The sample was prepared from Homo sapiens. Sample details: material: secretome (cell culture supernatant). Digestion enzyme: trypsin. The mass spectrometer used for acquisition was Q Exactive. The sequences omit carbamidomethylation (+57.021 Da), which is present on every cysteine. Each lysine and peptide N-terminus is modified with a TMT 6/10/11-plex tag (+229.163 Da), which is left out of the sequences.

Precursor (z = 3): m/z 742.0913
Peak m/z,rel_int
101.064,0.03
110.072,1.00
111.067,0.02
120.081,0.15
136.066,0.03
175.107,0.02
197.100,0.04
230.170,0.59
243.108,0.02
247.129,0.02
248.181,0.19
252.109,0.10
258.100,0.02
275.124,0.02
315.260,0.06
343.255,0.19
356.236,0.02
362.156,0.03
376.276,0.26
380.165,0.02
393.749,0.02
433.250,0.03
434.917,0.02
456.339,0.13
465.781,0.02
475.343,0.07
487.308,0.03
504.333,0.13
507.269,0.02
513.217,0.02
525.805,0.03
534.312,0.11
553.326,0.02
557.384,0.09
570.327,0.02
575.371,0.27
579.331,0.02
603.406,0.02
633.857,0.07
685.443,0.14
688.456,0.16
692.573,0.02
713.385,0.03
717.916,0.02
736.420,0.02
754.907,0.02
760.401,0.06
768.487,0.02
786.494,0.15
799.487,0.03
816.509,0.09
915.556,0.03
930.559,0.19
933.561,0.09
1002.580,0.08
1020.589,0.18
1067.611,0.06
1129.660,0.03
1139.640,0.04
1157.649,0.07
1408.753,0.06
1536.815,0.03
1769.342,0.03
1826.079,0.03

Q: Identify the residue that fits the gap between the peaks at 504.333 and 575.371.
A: Measured gap 71.038 versus residue mass 71.037: a match to alanine (A).

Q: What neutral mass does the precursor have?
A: Take the m/z, subtract 1.00728, multiply what remains by 3, and you get 2223.252 Da.

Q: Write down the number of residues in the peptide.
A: It has 15 residues.

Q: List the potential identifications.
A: LITQTFSHHNQLAQK
P(correct): 0.99

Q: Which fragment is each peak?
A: 110.072 (imm H), 120.081 (imm F), 230.170 (intact tag), 243.108 (int. NQ), 247.129 (int. HH-CO), 252.109 (int. HN), 275.124 (int. HH), 315.260 (a1), 343.255 (b1), 362.156 (int. SHH), 376.276 (y1), 380.165 (int. HNQ), 456.339 (b2), 465.781 (y6²⁺), 487.308 (y2-NH3), 504.333 (y2), 525.805 (y7-NH3²⁺), 534.312 (y7²⁺), 557.384 (b3), 570.327 (b8-H2O²⁺), 575.371 (y3), 579.331 (b8²⁺), 685.443 (b4), 688.456 (y4), 736.420 (parent-NH3³⁺), 760.401 (b11-NH3²⁺), 768.487 (b5-H2O), 786.494 (b5), 799.487 (y5-NH3), 816.509 (y5), 915.556 (b6-H2O), 930.559 (y6), 933.561 (b6), 1002.580 (b7-H2O), 1020.589 (b7), 1067.611 (y7), 1129.660 (a8), 1139.640 (b8-H2O), 1157.649 (b8), 1408.753 (b10), 1536.815 (b11)